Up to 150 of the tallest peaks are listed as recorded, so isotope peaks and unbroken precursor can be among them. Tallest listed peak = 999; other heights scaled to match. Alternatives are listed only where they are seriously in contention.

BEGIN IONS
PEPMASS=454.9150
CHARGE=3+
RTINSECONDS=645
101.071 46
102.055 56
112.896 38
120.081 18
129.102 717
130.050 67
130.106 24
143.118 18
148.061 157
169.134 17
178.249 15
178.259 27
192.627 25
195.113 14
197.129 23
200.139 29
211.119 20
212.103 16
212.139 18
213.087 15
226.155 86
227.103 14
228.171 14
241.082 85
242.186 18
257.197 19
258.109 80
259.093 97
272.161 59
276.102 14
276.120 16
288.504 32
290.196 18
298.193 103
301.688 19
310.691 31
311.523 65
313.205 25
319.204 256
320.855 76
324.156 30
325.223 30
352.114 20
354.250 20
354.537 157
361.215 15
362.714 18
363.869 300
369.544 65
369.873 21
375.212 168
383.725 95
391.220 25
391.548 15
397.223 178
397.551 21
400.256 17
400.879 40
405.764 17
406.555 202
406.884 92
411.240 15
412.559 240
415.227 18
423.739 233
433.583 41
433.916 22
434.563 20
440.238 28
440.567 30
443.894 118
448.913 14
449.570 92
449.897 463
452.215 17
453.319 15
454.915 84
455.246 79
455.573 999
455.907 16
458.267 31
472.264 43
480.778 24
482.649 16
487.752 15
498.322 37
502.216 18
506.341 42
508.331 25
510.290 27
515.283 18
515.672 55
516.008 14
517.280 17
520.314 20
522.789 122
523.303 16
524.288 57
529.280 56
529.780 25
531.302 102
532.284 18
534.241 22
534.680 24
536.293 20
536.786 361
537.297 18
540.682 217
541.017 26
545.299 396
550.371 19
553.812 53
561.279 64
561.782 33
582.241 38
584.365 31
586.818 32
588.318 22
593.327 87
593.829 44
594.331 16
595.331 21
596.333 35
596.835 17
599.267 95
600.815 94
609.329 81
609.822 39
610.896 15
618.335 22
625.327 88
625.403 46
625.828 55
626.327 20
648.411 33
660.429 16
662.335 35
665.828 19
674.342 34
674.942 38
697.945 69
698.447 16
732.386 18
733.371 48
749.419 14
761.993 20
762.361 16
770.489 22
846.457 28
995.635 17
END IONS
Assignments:
- y1 +E, 148.061
- y4 +KEE, 534.241
- y5 +K, 662.335
- y6 +A, 733.371
- y7 +L, 846.457
- y9^2 +M[Oxidation]Q, 561.279
- y10^2 +K, 625.327
- b2 +LK, 242.186
- b3^2 +M[Oxidation], 195.113
- b4 +Q, 517.280
- y1-18, 130.050
- y2-18, 259.093
- y9-64^2, 529.280
- y10-64^2, 593.327
- b3-64, 325.223
- prec-64^3, 433.583
- prec-18^3, 448.913
- prec^3, 454.915
- immonium Q, 101.071
- immonium E, 102.055
- prec-64^3 M+1, 433.916
- prec^3 M+1, 455.246
- y9-64^2 M+1, 529.780
- y9^2 M+1, 561.782
- y10-64^2 M+1, 593.829
- y10-64^2 M+2, 594.331
- y10^2 M+1, 625.828
- y10^2 M+2, 626.327
Match: LKM[Oxidation]QLAKKEEE [0.90]
Modifications: oxidation on M3
Theoretical neutral mass: 1361.7225 Da
Mass error: +0.5 ppm
Cleavages seen: 8 of 10
Precursor neutral mass: 1361.723 Da
Residues the ladder does not order: K8-E10

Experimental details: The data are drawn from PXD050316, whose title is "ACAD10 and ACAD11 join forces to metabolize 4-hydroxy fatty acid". The sample derives from Homo sapiens. Peptides were generated by digestion with Glu-C. Instrument = Orbitrap Fusion Lumos; fragmentation = HCD.